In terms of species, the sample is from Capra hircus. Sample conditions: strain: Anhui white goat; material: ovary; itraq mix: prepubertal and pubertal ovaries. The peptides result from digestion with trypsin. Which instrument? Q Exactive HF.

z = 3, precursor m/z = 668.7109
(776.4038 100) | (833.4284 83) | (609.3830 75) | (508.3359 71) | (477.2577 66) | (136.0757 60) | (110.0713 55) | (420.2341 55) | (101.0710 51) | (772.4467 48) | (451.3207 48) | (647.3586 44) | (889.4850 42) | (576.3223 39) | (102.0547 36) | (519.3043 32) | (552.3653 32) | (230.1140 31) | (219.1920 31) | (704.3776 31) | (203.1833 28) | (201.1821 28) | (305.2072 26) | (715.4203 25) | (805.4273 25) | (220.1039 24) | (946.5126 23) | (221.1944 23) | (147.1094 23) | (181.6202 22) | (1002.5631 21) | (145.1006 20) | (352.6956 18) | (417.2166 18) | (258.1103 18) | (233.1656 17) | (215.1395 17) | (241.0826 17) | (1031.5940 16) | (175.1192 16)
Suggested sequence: (itraq8)-GE(me)AAEGAAVRPPEK(itraq8) (possible, 40%)
Annotation:
(776.4038 100) [b5] | (833.4284 83) [b6] | (609.3830 75) [?] | (508.3359 71) [?] | (477.2577 66) [?] | (136.0757 60) [?] | (110.0713 55) [?] | (420.2341 55) [?] | (101.0710 51) [?] | (772.4467 48) [?] | (451.3207 48) [y1] | (647.3586 44) [b4] | (889.4850 42) [?] | (576.3223 39) [b3] | (102.0547 36) [immonium E] | (519.3043 32) [?] | (552.3653 32) [?] | (230.1140 31) [?] | (219.1920 31) [?] | (704.3776 31) [b12-NH3++] | (203.1833 28) [?] | (201.1821 28) [?] | (305.2072 26) [?] | (715.4203 25) [?] | (805.4273 25) [a6] | (220.1039 24) [?] | (946.5126 23) [?] | (221.1944 23) [?] | (147.1094 23) [?] | (181.6202 22) [?] | (1002.5631 21) [prec++] | (145.1006 20) [?] | (352.6956 18) [?] | (417.2166 18) [?] | (258.1103 18) [?] | (233.1656 17) [?] | (215.1395 17) [?] | (241.0826 17) [?] | (1031.5940 16) [?] | (175.1192 16) [?]